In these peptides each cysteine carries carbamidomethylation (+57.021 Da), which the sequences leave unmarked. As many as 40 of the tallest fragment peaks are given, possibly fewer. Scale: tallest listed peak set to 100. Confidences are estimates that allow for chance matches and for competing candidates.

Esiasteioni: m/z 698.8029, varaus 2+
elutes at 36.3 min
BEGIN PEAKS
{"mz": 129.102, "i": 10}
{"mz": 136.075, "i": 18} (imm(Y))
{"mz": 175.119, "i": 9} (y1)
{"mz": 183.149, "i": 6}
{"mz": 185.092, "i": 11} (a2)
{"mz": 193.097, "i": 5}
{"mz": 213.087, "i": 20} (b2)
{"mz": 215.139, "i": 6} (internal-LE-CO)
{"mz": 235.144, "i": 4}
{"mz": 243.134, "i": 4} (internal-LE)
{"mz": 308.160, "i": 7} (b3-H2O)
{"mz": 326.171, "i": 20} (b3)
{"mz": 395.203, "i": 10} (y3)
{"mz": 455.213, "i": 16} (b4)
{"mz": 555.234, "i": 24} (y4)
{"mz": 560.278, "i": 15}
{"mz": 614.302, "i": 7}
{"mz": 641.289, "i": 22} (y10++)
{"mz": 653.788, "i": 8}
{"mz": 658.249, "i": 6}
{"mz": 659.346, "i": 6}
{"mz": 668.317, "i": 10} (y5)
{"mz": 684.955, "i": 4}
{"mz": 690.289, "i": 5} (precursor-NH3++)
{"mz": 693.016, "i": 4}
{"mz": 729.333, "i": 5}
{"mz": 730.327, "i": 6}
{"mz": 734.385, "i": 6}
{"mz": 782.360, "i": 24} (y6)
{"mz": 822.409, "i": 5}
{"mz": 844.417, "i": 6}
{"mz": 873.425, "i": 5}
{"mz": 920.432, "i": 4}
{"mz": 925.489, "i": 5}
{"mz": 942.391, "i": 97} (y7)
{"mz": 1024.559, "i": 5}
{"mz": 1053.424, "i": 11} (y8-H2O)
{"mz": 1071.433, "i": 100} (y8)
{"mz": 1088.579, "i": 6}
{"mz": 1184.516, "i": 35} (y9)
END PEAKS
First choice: DPLECNICGYR
Confidence: almost certain
Runners-up: none
Molecular formula: C57H89N17O20S2; Calculated mass: 1395.5911 Da; Organism: Homo sapiens; Order not shown by the fragments: G9-Y10

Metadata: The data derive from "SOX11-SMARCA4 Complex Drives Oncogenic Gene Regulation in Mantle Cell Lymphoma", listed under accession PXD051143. In terms of species, the sample is from Homo sapiens. Sample details: strain: JVM2; material: nuclear protein extract; genotype: BioID2-SOX11 fusion; treatment: doxycycline 0.1 ug/mL and biotin 50 uM; time: 24 h; extract: streptavidin pull-down of biotinylated proteins. Digestion was done with trypsin. Spectra from Orbitrap Fusion Lumos, fragmentation method HCD.